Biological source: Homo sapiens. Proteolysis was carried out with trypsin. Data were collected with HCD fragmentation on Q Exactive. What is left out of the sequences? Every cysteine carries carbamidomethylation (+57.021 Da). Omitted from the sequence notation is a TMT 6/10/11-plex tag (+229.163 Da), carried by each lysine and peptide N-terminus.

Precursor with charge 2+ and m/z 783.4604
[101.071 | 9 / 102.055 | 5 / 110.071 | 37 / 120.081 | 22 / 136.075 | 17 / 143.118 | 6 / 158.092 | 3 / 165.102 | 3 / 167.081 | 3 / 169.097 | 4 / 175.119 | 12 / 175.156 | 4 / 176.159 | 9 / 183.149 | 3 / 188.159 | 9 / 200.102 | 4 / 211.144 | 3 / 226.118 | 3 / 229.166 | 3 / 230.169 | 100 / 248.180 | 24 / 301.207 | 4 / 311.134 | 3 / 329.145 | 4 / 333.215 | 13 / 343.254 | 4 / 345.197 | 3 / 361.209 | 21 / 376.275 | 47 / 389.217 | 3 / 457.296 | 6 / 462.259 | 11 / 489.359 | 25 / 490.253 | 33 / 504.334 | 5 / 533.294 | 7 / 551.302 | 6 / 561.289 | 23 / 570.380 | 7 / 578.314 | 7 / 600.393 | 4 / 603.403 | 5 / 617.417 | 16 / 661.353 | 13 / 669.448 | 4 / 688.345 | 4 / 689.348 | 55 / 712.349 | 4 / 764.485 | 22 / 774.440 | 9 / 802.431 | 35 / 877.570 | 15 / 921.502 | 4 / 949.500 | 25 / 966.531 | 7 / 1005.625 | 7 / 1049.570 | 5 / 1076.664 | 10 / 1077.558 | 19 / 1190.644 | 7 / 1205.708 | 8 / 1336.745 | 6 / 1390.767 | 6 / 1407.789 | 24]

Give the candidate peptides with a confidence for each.
MEAQLFQLK
Match probability: 99%
Runners-up: n/a

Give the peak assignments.
101.071  immonium Q
102.055  immonium E
120.081  immonium F
200.102  internal AQ
230.169  cleaved tag
311.134  internal EAQ-H2O
329.145  internal EAQ
333.215  a1
361.209  b1
376.275  y1
389.217  internal QLF
462.259  a2
489.359  y2
490.253  b2
533.294  a3
561.289  b3
600.393  y3-NH3
617.417  y3
661.353  a4
689.348  b4
764.485  y4
774.440  a5
802.431  b5
877.570  y5
921.502  a6
949.500  b6
1005.625  y6
1049.570  a7
1076.664  y7
1077.558  b7
1190.644  b8
1205.708  y8

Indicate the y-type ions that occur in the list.
y1, y2, y3, y4, y5, y6, y7 and y8.